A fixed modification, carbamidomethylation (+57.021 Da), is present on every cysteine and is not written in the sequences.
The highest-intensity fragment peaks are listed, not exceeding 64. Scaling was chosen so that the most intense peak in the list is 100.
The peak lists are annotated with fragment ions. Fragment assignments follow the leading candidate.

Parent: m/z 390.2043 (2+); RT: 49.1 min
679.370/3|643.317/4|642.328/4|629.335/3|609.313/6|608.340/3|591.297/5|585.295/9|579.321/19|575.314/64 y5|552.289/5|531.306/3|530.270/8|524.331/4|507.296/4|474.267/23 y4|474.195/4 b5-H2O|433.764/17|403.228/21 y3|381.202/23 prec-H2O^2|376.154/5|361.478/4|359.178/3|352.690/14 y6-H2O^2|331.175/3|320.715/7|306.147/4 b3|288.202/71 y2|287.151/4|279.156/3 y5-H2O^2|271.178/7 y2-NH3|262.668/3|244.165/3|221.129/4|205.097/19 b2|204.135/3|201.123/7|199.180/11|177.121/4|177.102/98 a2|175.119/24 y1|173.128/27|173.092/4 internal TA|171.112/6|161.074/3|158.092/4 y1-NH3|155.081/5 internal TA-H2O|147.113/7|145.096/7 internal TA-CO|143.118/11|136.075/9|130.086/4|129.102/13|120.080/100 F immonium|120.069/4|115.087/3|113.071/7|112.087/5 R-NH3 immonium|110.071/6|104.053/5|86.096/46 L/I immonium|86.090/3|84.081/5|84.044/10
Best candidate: GFTADLR, very likely
Calculated mass: 778.3974 Da
Error: -4.2 ppm
Share of listed intensity explained: 66%
Cleavages seen: 5 of 6
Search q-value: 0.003
Precursor neutral mass: 778.394 Da
Peptide ends: one end was not made by the enzyme

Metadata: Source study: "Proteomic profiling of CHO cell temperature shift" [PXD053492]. Sampled organism(s): Cricetulus griseus. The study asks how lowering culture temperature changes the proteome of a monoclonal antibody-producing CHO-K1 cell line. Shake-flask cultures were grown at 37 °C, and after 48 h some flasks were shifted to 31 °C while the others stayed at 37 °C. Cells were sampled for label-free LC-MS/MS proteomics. Sample details: strain: CHO-K1 (monoclonal antibody producing); material: cells; medium: SFM-II; treatment: 37 °C (no shift). The digesting enzyme was trypsin. Instrument: Orbitrap Eclipse; fragmentation: HCD.